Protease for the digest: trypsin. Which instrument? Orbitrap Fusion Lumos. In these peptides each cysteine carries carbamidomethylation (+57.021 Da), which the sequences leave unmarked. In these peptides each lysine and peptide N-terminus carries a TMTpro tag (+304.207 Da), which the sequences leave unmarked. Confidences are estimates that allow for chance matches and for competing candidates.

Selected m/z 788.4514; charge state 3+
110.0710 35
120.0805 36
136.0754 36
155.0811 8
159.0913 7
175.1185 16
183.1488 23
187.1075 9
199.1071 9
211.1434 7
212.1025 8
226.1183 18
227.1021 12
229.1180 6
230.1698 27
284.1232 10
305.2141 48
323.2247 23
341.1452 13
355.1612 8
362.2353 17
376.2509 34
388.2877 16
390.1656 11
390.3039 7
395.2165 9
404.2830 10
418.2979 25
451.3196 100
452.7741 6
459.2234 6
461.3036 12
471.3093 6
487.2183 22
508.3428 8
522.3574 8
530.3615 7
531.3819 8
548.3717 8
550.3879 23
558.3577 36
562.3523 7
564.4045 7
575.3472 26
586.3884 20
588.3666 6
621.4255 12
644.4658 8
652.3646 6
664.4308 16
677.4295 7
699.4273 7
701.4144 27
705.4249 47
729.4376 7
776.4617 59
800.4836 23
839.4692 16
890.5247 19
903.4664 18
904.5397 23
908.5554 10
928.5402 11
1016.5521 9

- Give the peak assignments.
  451.32  y(1)+ +K
550.39  y(2)+ +V
621.43  y(3)+ +A
904.54  y(6)+ +PGE
452.77  y(6)++
376.25  b(1)+ +A
586.39  b(3)+ +PL
701.41  b(4)+ +N[+0.9840]
800.48  b(5)+ +V
928.54  b(6)+ +Q
284.12  int. PGE
355.16  int. PGEA
120.08  imm(F)
305.21  intact tag

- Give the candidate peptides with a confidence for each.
  APLN[+0.9840]VQFSSPLPGEAVK
How sure: 99%

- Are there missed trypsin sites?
  No missed sites.

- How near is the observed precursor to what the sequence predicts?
  Calc. m/z 788.4537, error -2.9 ppm.

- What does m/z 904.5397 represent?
  Peak m/z 904.5397 -> y(6)+: the last 6 residues (PGEAVK), charge 1+.

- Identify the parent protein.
  Filamin-B (Flnb, Q80X90), residues 878 to 894.